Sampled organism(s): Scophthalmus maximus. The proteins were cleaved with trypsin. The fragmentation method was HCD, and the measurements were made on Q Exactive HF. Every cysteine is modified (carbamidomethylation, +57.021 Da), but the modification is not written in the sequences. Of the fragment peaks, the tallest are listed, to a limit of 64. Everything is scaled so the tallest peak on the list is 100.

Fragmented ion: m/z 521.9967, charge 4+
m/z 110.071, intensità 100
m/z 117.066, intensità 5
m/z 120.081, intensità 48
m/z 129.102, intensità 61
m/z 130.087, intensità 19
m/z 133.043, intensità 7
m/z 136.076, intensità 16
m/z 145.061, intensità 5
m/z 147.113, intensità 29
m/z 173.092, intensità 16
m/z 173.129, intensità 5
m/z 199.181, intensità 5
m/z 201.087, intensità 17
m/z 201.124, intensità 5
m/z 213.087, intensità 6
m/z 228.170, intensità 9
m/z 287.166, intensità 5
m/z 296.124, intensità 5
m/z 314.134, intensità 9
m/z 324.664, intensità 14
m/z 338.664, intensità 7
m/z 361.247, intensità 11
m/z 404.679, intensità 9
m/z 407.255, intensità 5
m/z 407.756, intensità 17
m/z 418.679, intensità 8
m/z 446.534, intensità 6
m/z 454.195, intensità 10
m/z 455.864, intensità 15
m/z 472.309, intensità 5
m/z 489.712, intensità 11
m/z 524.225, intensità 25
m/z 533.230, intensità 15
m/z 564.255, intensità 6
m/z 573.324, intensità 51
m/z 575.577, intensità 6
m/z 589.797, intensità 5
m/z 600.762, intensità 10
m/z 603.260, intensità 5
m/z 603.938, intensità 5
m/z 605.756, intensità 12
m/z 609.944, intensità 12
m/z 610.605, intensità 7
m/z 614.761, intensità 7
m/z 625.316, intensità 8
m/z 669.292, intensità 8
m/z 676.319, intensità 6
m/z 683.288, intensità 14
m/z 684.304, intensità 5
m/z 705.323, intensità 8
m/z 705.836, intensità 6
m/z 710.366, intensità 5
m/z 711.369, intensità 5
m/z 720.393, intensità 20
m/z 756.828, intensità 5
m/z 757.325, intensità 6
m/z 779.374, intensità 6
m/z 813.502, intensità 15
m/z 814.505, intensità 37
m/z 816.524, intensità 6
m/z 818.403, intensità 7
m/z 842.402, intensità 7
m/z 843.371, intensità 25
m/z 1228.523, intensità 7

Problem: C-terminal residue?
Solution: Lysine (K).

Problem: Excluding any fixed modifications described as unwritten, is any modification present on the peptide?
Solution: No, none.

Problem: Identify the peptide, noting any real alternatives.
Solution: {"SGLHSGHCAASYHFPDTLK": "high"}

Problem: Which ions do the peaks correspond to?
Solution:
ion	m/z
imm H	110.071
a2	117.066
imm F	120.081
y1-H2O	129.102
y1-NH3	130.087
imm C(cam)	133.043
imm Y	136.076
b2	145.061
y1	147.113
internal PD	213.087
y5 2+	287.166
internal PDT-H2O	296.124
internal PDT	314.134
b7 2+	338.664
y3	361.247
b8 2+	418.679
b9 2+	454.195
b13 3+	455.864
b10 2+	489.712
b11-H2O 2+	524.225
b11 2+	533.230
y15 3+	564.255
y5	573.324
b16 3+	575.577
y10 2+	589.797
b12-H2O 2+	605.756
y16 3+	609.944
b12 2+	614.761
y11 2+	625.316
b7	676.319
b13 2+	683.288
y12 2+	705.323
y6	720.393
b14 2+	756.828
b14 2+ M+1	757.325
b12	1228.523